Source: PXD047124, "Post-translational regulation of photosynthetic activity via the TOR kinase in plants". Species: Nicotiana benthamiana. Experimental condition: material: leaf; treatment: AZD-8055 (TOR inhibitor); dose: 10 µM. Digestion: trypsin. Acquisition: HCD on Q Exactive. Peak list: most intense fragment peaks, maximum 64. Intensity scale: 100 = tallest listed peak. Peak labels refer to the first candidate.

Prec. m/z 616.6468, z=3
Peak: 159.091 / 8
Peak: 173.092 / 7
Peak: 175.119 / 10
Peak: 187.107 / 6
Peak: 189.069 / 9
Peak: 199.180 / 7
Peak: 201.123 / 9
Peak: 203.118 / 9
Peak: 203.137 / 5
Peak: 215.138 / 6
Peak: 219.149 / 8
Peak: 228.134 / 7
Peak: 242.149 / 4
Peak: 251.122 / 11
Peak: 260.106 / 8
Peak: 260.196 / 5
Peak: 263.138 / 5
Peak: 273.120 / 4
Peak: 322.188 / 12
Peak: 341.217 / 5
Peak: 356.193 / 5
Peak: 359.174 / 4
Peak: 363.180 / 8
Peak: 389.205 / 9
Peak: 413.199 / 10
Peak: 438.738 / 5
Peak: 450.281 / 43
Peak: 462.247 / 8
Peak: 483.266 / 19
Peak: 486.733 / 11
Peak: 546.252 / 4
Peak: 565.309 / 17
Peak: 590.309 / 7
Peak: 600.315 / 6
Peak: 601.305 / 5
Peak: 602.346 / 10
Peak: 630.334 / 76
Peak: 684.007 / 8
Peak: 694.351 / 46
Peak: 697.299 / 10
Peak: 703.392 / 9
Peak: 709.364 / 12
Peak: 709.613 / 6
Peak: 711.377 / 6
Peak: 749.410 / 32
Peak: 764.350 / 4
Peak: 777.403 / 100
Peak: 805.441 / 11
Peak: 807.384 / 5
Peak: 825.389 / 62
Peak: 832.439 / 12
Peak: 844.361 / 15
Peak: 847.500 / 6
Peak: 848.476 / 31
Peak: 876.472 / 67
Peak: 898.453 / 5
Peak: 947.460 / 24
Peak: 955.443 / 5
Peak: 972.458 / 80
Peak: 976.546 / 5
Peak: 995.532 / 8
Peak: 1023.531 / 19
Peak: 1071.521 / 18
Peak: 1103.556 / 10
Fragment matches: 389.205 = b7^2, 413.199 = y6^2, 438.738 = b8^2, 450.281 = y3, 483.266 = b5, 486.733 = y7^2, 565.309 = y4, 630.334 = b6, 694.351 = y5, 749.410 = a7, 764.350 = b13-H2O^2, 777.403 = b7, 807.384 = y6-H2O, 825.389 = y6, 848.476 = a8, 876.472 = b8, 972.458 = y7, 1023.531 = b9, 1071.521 = y8
Putative peptide: RPASAFFVFMEDFRK
Match confidence: 0.99
Modifications: none | Chemical formula: C87H126N22O21S | Theoretical neutral mass: 1846.9189 Da | Error: -0.2 ppm | Share of listed intensity explained: 65% | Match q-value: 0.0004 | Residues whose order the peaks leave open: R1-A5, F13-K15